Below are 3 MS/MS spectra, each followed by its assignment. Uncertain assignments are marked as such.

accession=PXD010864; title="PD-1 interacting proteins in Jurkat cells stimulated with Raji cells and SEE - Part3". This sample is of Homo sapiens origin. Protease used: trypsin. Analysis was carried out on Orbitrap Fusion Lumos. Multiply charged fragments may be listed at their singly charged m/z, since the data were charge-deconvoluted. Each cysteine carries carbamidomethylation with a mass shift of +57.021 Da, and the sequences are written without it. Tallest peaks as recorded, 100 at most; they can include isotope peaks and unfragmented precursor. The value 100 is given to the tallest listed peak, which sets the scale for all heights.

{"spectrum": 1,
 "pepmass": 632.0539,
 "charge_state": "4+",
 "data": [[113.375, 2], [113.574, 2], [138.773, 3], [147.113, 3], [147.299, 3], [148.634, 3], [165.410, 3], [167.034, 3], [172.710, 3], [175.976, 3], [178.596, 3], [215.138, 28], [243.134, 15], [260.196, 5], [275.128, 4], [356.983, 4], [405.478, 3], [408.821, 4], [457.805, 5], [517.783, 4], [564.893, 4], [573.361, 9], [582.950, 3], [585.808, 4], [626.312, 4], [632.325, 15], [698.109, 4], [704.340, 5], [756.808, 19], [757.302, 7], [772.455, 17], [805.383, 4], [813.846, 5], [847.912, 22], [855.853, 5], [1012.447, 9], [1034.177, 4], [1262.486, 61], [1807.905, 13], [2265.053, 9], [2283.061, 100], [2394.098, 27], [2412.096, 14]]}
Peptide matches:
#1 LEGDSTDLSDQIAELQAQIAELK plus a calcium ion in place of two protons (+37.947 Da), site not determined: 0.40
Identified fragments:
2283.061	y21
215.138	a2
2394.098	y22-18
847.912	y15^2
772.455	y7
243.134	b2
2412.096	y22
1807.905	y16
2265.053	y21-18
573.361	y5
260.196	y2
626.312	y11^2
147.113	y1

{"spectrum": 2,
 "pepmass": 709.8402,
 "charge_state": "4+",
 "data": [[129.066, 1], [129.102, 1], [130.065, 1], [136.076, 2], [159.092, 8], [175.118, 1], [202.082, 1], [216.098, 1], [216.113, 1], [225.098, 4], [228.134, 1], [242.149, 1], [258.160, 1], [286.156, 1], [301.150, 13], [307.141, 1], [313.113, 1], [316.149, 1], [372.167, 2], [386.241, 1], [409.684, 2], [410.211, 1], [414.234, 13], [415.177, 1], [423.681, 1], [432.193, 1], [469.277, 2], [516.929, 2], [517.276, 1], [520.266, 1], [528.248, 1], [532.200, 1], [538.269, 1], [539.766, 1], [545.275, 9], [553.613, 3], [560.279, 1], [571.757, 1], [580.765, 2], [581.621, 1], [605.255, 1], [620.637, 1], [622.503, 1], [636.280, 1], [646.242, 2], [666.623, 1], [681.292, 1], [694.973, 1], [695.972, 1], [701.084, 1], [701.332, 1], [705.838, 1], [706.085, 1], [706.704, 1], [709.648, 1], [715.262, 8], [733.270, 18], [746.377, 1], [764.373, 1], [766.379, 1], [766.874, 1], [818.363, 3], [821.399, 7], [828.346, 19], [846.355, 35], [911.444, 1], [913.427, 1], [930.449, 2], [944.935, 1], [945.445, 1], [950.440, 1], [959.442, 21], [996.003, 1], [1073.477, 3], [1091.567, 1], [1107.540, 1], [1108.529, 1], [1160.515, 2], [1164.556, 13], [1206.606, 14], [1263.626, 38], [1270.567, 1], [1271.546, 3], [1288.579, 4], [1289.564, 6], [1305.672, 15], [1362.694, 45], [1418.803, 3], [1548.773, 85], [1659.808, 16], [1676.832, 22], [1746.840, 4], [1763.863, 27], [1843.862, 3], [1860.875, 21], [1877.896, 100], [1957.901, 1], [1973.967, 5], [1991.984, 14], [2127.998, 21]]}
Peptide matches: no reliable match

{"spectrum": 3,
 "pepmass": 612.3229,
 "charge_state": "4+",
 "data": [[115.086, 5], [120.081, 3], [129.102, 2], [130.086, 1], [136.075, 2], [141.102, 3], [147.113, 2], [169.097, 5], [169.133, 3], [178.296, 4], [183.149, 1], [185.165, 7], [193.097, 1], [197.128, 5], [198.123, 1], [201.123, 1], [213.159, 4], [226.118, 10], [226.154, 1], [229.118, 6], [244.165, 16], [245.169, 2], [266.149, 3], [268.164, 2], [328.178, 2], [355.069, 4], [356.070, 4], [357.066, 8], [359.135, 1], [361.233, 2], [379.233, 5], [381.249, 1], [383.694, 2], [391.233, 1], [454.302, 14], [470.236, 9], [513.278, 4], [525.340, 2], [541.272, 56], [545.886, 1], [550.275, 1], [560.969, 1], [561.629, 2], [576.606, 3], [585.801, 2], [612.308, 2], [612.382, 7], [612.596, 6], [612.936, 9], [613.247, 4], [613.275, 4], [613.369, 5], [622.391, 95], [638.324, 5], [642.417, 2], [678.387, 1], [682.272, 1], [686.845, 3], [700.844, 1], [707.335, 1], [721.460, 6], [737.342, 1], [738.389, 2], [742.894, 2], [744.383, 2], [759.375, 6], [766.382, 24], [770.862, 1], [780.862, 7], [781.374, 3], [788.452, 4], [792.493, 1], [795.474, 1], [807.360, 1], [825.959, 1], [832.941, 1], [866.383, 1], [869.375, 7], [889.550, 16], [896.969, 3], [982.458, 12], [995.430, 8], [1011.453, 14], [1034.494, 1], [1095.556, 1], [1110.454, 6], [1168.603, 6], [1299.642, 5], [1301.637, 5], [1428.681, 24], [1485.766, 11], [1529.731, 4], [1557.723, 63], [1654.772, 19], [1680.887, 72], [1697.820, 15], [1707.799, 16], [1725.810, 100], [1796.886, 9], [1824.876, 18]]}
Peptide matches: no reliable match